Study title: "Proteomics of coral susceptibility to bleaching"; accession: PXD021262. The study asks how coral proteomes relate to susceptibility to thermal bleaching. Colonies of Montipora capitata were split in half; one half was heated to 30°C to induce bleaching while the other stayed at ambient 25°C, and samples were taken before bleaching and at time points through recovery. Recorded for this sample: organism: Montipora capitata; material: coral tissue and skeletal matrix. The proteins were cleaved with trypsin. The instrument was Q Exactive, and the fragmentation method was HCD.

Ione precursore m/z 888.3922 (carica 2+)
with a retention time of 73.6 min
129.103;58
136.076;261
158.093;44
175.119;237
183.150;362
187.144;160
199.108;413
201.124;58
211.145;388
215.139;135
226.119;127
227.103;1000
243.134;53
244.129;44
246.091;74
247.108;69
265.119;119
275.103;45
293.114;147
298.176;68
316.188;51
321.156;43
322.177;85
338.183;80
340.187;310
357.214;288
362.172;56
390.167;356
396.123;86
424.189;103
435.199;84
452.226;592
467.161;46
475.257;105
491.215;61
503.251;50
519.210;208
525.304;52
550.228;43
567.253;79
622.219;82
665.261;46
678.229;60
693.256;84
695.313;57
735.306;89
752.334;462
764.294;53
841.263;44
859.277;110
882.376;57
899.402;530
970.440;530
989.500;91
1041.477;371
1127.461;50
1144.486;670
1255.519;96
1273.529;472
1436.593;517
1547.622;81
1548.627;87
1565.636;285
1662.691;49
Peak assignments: y1 +R at 175.119, y2 +Y at 338.183, y3 +N at 452.226, y4 +D at 567.253, y5 +Q at 695.313, y6 +G at 752.334, y7 +F at 899.402, y8 +A at 970.440, y9 +A at 1041.477, y10 +C at 1144.486, y11 +E at 1273.529, y12 +Y at 1436.593, y13 +E at 1565.636, y14 +P at 1662.691, b2 +LP at 211.145, b3 +E at 340.187, b4 +Y at 503.251, b6 +EC at 735.306, y1-NH3 at 158.093, y2-NH3 at 321.156, y3-NH3 at 435.199, y4-NH3 at 550.228, y7-NH3 at 882.376, y10-NH3 at 1127.461, y11-H2O at 1255.519, y13-H2O at 1547.622, b3-H2O at 322.177, a2 at 183.150, a4 at 475.257, internal PE-CO at 199.108, internal PE at 227.103, internal CAA at 246.091, internal EY-CO at 265.119, internal EY-H2O at 275.103, internal EY at 293.114, internal PEY at 390.167, internal YEC at 396.123, internal YECA at 467.161, internal PEYE at 519.210, internal PEYEC at 622.219, internal PEYECA at 693.256, immonium Y at 136.076, y13-H2O isotope at 1548.627
Candidates:
- LPEYECAAFGQDNYR [0.99]
Modified residues: none
Calculated mass: 1774.7621 Da
Error: +4.4 ppm
Bond coverage: 14 of 14
Order taken from the database: none